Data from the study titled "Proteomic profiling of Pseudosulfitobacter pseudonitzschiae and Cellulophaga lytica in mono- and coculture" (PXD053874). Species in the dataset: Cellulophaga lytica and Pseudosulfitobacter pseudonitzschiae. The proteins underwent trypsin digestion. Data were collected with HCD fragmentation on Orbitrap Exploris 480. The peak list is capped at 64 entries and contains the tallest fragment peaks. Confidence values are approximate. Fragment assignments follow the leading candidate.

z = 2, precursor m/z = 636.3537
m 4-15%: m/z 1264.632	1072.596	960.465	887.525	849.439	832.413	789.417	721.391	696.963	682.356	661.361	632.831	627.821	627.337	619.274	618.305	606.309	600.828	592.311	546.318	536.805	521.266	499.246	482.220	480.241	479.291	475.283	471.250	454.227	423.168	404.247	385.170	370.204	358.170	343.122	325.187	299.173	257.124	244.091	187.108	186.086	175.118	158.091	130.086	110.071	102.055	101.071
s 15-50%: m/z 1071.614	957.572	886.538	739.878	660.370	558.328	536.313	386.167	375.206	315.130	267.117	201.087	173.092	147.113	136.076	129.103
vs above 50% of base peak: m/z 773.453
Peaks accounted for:
147.113 y1
404.247 y3
475.283 y4
546.318 y5
660.370 y6
773.453 y7
886.538 y8
957.572 y9
479.291 y9^2
1071.614 y10
536.313 y10^2
600.828 y11^2
201.087 b2
315.130 b3
386.167 b4
499.246 b5
129.103 y1-H2O
130.086 y1-NH3
592.311 y11-NH3^2
482.220 b5-NH3
173.092 a2
358.170 a4
627.337 p-H2O^2
158.091 int(NA-CO)
186.086 int(NA)
244.091 int(EN)
257.124 int(NAA)
299.173 int(NAI)
102.055 immonium E
Best hit: AENAIINAAKEK
Posterior probability: 99%
PTMs: none | Mass error: +3.7 ppm | Intensity explained: 61% | Bonds covered: 10 of 11 | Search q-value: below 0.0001 | From protein: Threonine--tRNA ligase (thrS, F0RHF8) | Location: 445-456 | Taxon: Cellulophaga lytica | Neutral mass: 1270.693 Da | Order not shown by the fragments: K10-E11